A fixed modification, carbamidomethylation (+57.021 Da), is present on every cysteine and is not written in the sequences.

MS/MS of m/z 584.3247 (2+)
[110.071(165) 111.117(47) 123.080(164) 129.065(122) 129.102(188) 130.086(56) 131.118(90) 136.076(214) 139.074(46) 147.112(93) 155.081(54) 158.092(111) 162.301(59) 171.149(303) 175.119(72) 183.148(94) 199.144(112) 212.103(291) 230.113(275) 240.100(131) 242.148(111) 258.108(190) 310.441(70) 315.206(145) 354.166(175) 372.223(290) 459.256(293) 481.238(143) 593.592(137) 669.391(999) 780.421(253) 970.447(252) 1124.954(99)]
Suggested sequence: QELQPISGPAK
Confidence in the match: 0.99
Calculated mass: 1166.6295 Da
Precursor mass error: +4.5 ppm
Matched intensity: 58%
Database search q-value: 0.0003
Taxon: Synechococcus elongatus
Order not fixed by the main ion series: Q1-E2, L3-Q4, P5-I6, P9-A10
Peak labels:
[110.071(165)[?] 111.117(47)[?] 123.080(164)[?] 129.065(122)[?] 129.102(188)[y1-H2O] 130.086(56)[y1-NH3] 131.118(90)[?] 136.076(214)[?] 139.074(46)[?] 147.112(93)[y1] 155.081(54)[int(GP)] 158.092(111)[?] 162.301(59)[?] 171.149(303)[?] 175.119(72)[?] 183.148(94)[?] 199.144(112)[?] 212.103(291)[?] 230.113(275)[a2] 240.100(131)[b2-H2O] 242.148(111)[int(LQ)] 258.108(190)[b2] 310.441(70)[?] 315.206(145)[y3] 354.166(175)[b3-NH3] 372.223(290)[y4] 459.256(293)[y5] 481.238(143)[b4-H2O] 593.592(137)[?] 669.391(999)[y7] 780.421(253)[y8-NH3] 970.447(252)[?] 1124.954(99)[?]]

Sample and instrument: The sample was taken from Synechococcus elongatus PCC 7942 = FACHB-805. Recorded for this sample: strain: PCC 7942; material: cells; genotype: sucrose export strain (CscB-SPS); extract: streptavidin-enriched biotinylated proteins; comparison: RpaA-APEX2 bait versus parent strain without fusion. The peptides result from digestion with trypsin. The mass spectrometer used for acquisition was Q Exactive. Charge deconvolution was applied to those fragments whose charge was readable.